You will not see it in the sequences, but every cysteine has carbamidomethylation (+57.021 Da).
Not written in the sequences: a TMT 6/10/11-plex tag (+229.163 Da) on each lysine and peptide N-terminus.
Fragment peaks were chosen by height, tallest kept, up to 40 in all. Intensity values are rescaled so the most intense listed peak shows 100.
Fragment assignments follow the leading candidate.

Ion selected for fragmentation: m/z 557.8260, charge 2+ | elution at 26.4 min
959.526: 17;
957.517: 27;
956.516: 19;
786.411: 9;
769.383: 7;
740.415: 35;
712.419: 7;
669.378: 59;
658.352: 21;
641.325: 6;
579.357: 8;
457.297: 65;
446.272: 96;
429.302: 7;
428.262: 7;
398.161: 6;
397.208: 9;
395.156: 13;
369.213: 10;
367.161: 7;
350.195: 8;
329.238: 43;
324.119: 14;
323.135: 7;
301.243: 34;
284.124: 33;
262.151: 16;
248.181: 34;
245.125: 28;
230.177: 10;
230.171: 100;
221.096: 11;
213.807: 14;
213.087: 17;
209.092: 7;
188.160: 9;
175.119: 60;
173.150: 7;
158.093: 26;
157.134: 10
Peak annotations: 175.119 = y1 +R, 262.151 = y2 +S, 446.272 = y4 +AI, 658.352 = y6 +PD, 786.411 = y7 +Q, 329.238 = b1 +V, 457.297 = b2 +Q, 669.378 = b4 +PD, 740.415 = b5 +A, 158.093 = y1-NH3, 245.125 = y2-NH3, 428.262 = y4-H2O, 641.325 = y6-NH3, 769.383 = y7-NH3, 301.243 = a1, 429.302 = a2, 712.419 = a5, 213.087 = internal PD, 284.124 = internal PDA, 397.208 = internal PDAI, 230.171 = intact tag
Best hit: VQPDAISR [secure]
Mods: only the fixed ones; Cleavages seen: 6 of 7; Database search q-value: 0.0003; From protein: Myotubularin-related protein 5 (Sbf1, Q6ZPE2); Organism: Mus musculus; Precursor neutral mass: 1113.637 Da; Stretches of unproven order: P3-D4

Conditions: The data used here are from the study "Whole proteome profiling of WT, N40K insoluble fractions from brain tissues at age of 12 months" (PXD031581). Sampled organism(s): Mus musculus. Sample conditions: run type: fraction series; material: hippocampus; time: 12 months of age; extract: RIPA-insoluble fraction (8 M urea, 2% SDS); tmt mix: wild type and N40K transgenic; fraction: 34. Digested with trypsin. Instrument: Q Exactive HF; fragmentation: HCD.